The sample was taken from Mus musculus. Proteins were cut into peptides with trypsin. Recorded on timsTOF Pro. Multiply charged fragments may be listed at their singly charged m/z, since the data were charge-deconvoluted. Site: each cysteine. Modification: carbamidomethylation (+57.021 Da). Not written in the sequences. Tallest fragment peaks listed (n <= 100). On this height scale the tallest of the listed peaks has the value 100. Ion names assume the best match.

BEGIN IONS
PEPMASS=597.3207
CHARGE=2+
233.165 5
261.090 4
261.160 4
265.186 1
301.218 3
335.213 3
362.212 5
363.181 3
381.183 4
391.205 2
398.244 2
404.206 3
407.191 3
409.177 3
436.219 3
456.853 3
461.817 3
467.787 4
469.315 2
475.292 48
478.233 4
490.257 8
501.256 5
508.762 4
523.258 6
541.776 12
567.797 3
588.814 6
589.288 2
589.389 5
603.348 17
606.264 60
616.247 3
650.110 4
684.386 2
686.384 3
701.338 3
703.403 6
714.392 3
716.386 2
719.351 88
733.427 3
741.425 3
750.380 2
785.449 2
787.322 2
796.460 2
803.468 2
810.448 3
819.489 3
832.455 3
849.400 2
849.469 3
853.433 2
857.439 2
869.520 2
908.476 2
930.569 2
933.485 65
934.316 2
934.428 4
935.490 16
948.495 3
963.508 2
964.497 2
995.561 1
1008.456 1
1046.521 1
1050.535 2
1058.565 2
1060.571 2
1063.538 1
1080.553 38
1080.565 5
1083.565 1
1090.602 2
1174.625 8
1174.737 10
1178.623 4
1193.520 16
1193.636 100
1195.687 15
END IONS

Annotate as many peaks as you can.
{"363.181": "y3+ +MGR", "606.264": "y5+ +DQ", "719.351": "y6+ +I", "933.485": "y7+ +K[hydroxyisobutyryl]", "1080.553": "y8+ +F", "261.160": "b2+ +IF", "475.292": "b3+ +K[hydroxyisobutyryl]", "703.403": "b5+ +ID", "701.338": "y6-H2O+", "501.256": "b8-H2O++", "233.165": "a2+", "588.814": "p-NH3++", "1193.636": "p+"}

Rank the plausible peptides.
* IFK[hydroxyisobutyryl]IDQMGR 0.90

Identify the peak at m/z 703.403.
Assignment for m/z 703.403: b5+, i.e. the first 5 residues (IFKID), charge 1+.